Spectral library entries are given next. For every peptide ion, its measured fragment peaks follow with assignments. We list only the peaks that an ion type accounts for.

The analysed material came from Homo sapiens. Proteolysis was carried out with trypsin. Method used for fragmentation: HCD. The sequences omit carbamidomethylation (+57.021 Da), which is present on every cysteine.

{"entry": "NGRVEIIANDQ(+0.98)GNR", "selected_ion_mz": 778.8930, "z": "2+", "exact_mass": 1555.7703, "mz": [158.092, 175.118, 272.136, 311.145, 328.172, 329.156, 346.182, 410.214, 475.224, 539.255, 556.281, 652.338, 669.365, 704.293, 769.885, 770.372, 775.330, 782.449, 853.487, 888.413, 967.530, 1001.498, 1082.555, 1130.540, 1211.594, 1229.607, 1382.658], "rel_int": [70, 466, 63, 263, 194, 68, 265, 74, 731, 93, 150, 69, 84, 93, 203, 1000, 271, 160, 91, 237, 72, 177, 575, 204, 137, 215, 101], "assignment": ["y1-NH3+", "y1+", "y2-NH3+", "b3-NH3+", "b3+", "y3-NH3+", "y3+", "b4-NH3+", "y4+", "b5-NH3+", "b5+", "b6-NH3+", "b6+", "y6+", "precursor-H2O++", "precursor-NH3++", "y7+", "b7+", "b8+", "y8+", "b9+", "y9+", "b10+", "y10+", "b11+", "y11+", "b13+"]}
Conf.: 0.99

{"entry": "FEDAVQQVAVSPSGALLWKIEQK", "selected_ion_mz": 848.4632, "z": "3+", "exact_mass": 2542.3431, "mz": [120.082, 129.104, 143.119, 147.114, 159.093, 171.114, 187.073, 200.141, 228.136, 249.125, 257.126, 258.147, 275.173, 277.120, 286.141, 299.174, 316.115, 356.194, 386.206, 392.148, 404.217, 415.185, 427.234, 435.191, 463.186, 517.303, 534.260, 562.255, 645.396, 685.400, 690.311, 728.917, 778.454, 813.970, 818.370, 831.479, 863.504, 917.447, 919.025, 927.540, 944.567, 982.565, 983.055, 991.562, 1041.098, 1057.657, 1134.133, 1369.797, 1456.830, 1555.898, 1626.937], "rel_int": [1000, 201, 118, 114, 118, 168, 125, 107, 225, 697, 246, 286, 255, 708, 242, 177, 157, 189, 189, 946, 171, 138, 149, 200, 697, 206, 287, 334, 339, 717, 129, 775, 229, 687, 177, 444, 405, 143, 252, 353, 287, 227, 533, 310, 135, 158, 167, 739, 644, 139, 156], "assignment": ["imm F", "y1-H2O+", "internal AV-CO", "y1+", "imm W", "internal AV", "internal DA", "internal VQ-CO", "internal VQ", "a2+", "internal QQ", "y2-NH3+", "y2+", "b2+", "internal DAV", "internal AVQ", "internal EDA", "internal VQQ", "y3-H2O+", "b3+", "y3+", "internal EDAV", "internal AVQQ", "a4+", "b4+", "y4+", "a5+", "b5+", "y5+", "y12++", "b6+", "y13++", "y14++", "y15++", "b7+", "y6+", "y16++", "b8+", "y17-NH3++", "y17++", "y7+", "y18-H2O++", "y18-NH3++", "y18++", "y19++", "y8+", "y21++", "y12+", "y13+", "y14+", "y15+"]}
Conf.: 0.99

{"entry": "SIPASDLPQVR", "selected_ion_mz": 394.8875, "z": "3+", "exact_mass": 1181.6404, "mz": [141.102, 158.093, 169.097, 173.129, 175.119, 183.150, 201.124, 211.144, 226.119, 241.640, 250.153, 256.129, 257.161, 274.188, 371.157, 385.220, 402.247, 456.245, 482.272, 482.765, 484.242, 491.772, 499.299, 612.383, 727.409, 814.442, 885.479], "rel_int": [342, 39, 302, 1000, 208, 32, 149, 31, 86, 65, 352, 82, 36, 149, 634, 88, 245, 127, 69, 42, 86, 48, 753, 252, 57, 273, 264], "assignment": ["internal PA-CO", "y1-NH3+", "internal PA", "a2+", "y1+", "internal IP-CO", "b2+", "internal IP", "internal PQ", "y4-NH3++", "y4++", "internal PAS", "y2-NH3+", "y2+", "internal PASD", "y3-NH3+", "y3+", "b5+", "y4-NH3+", "y9-H2O++", "internal PASDL", "y9++", "y4+", "y5+", "y6+", "y7+", "y8+"]}
Conf.: 0.99